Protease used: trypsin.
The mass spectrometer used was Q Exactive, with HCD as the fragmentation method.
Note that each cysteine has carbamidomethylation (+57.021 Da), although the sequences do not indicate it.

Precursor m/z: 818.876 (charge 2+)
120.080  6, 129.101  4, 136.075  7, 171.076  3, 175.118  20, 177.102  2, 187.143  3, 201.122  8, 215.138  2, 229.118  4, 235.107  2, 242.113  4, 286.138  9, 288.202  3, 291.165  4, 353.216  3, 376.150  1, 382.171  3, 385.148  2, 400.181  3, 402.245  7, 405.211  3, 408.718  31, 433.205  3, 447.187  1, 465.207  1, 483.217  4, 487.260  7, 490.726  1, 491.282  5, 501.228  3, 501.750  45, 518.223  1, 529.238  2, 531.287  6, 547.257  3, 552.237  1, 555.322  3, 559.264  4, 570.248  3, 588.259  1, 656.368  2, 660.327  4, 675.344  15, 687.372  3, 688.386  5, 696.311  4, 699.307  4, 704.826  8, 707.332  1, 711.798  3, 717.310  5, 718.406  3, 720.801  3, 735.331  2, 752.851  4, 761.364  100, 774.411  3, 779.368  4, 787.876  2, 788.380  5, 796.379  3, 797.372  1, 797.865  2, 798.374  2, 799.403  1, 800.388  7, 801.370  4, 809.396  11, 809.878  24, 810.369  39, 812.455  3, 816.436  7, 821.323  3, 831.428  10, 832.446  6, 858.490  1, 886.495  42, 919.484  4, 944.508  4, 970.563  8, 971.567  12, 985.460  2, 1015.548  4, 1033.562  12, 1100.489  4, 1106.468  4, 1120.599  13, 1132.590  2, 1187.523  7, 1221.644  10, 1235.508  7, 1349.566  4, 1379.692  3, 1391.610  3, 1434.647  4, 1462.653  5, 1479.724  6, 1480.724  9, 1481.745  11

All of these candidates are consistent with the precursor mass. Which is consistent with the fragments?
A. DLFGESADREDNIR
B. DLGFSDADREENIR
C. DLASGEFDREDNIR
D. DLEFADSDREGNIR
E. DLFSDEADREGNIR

B = DLGFSDADREENIR.

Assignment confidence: 0.99
Explained peaks: 175.118: y1; 288.202: y2; 402.245: y3; 531.287: y4; 660.327: y5; 816.436: y6; 501.750: y8++; 559.264: y9++; 704.826: y12++; 761.364: y13++; 229.118: b2; 286.138: b3; 433.205: b4; 821.323: b8; 1106.468: b10; 1235.508: b11; 1349.566: b12; 1462.653: b13; 799.403: y6-NH3; 985.460: y8-NH3; 1100.489: y9-NH3; 1187.523: y10-NH3; 1391.610: y12-NH3; 696.311: y12-NH3++; 752.851: y13-NH3++; 201.122: a2; 405.211: a4; 1434.647: a13; 809.878: p-H2O++; 810.369: p-NH3++; 235.107: int(FS); 529.238: int(REEN); 120.080: immonium F